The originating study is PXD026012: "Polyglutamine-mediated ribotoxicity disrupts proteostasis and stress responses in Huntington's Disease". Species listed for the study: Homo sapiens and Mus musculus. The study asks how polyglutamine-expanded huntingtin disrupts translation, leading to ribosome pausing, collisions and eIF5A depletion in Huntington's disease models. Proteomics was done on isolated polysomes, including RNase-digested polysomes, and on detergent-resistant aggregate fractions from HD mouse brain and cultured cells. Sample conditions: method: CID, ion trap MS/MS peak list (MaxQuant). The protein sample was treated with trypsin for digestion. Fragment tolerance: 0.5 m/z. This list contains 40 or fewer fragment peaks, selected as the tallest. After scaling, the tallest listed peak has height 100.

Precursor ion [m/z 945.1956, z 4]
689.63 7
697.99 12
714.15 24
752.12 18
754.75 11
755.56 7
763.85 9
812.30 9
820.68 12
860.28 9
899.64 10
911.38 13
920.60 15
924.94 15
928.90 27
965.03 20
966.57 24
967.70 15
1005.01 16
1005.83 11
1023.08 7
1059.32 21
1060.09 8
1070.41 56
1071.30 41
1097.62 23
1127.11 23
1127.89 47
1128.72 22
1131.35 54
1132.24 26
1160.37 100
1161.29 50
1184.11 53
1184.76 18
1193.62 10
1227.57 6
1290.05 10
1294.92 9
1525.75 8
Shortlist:
#1 GWGTPAQNTGTNLPSVEWNKLPSNQHSNDSANGNGK [90%]
Mods: none
Molecular formula: C159H241N51O57
Monoisotopic mass: 3776.7527 Da
Explained intensity: 21%
Bonds covered: 4 of 35
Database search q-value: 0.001
Protein: Trinucleotide repeat-containing gene 6A protein (TNRC6A, Q8NDV7)
Taxon: Homo sapiens
Precursor neutral mass: 3776.753 Da
Residues whose order the peaks leave open: G1-G3, T4-N8, T9-K20, P22-K36
Ion assignments: 763.85 (y15(2+)) | 812.30 (b8) | 820.68 (y16(2+)) | 1070.41 (b20(2+) or y30(3+)) | 1160.37 (y33(3+))